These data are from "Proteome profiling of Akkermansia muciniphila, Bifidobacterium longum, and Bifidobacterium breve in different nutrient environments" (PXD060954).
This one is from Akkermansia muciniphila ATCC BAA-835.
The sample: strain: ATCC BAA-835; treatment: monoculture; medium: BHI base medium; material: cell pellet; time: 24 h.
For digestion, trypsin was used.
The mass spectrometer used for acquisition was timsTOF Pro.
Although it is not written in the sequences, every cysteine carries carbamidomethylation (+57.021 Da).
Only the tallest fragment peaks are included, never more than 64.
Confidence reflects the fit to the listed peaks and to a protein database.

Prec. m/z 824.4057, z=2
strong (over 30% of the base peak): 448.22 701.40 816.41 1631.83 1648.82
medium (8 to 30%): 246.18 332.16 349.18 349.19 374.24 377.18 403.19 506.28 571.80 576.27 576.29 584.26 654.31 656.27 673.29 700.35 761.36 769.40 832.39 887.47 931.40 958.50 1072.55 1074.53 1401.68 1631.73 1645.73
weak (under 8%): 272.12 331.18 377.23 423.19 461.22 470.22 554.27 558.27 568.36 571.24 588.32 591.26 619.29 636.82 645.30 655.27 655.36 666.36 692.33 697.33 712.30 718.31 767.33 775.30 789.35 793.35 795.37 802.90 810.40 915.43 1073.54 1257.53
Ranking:
1. ASAFAQNAADPVQMVK [99%]
Modifications: none; Formula: C71H114N20O23S; Monoisotopic mass: 1646.8086 Da; Mass error: -7.2 ppm; Share of listed intensity explained: 37%; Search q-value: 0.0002; Protein match: Uncharacterized protein (Amuc_1213, B2URF3); Taxon: Akkermansia muciniphila; Measured neutral mass: 1646.797 Da
Annotated peaks: 246.18 y2; 377.18 b4; 448.22 b5; 558.27 b6-H2O; 576.27 b6; 673.29 b7-NH3; 701.40 y6; 761.36 b8; 832.39 b9; 887.47 y8; 958.50 y9; 1072.55 y10; 1401.68 y13-NH3